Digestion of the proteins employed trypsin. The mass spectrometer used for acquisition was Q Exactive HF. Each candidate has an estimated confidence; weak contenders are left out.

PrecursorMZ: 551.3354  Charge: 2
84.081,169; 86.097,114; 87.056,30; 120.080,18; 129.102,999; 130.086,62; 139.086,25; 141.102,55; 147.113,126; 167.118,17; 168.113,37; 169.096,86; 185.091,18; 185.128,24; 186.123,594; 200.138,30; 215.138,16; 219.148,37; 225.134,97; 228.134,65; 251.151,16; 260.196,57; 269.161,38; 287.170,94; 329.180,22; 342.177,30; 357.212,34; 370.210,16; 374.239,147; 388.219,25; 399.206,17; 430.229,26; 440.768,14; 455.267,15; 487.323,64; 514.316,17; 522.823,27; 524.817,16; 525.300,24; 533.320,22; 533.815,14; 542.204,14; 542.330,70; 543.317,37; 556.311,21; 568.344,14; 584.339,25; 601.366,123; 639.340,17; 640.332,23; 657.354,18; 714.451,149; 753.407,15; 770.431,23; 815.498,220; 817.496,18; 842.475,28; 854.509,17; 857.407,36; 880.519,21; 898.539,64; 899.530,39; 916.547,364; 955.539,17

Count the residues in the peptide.
Peptide length = 10 residues.

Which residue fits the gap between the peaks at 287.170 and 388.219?
Between the peaks lies a gap of 101.049, matching threonine (T), for which the residue mass is 101.048.

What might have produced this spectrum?
GKTTLNINIK, probability 99%

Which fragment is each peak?
y1-H2O (129.102), b2 (186.123), y8 (916.547), y7 (815.498), immonium K-NH3 (84.081), y6 (714.451), y3 (374.239), y1 (147.113), y5 (601.366), immonium L/I (86.097), b3 (287.170), b2-NH3 (169.096), precursor-H2O^2 (542.330), internal LN (228.134), y8-H2O (898.539), y4 (487.323), y1-NH3 (130.086), y2 (260.196), b3-H2O (269.161), b2-H2O (168.113), y3-NH3 (357.212), immonium N (87.056), internal NIN (342.177), internal LN-CO (200.138), b8 (842.475), y9^2 (522.823), internal TTLN (430.229), b4 (388.219), y5-NH3 (584.339), internal TLN (329.180), y9-NH3^2 (514.316), internal TL (215.138), b4-H2O (370.210)

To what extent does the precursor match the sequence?
With a calculated m/z of 551.3350, the error comes to +0.8 ppm.

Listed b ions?
b2, b3, b4 and b8.

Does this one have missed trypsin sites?
Yes: after K2 (1 in all).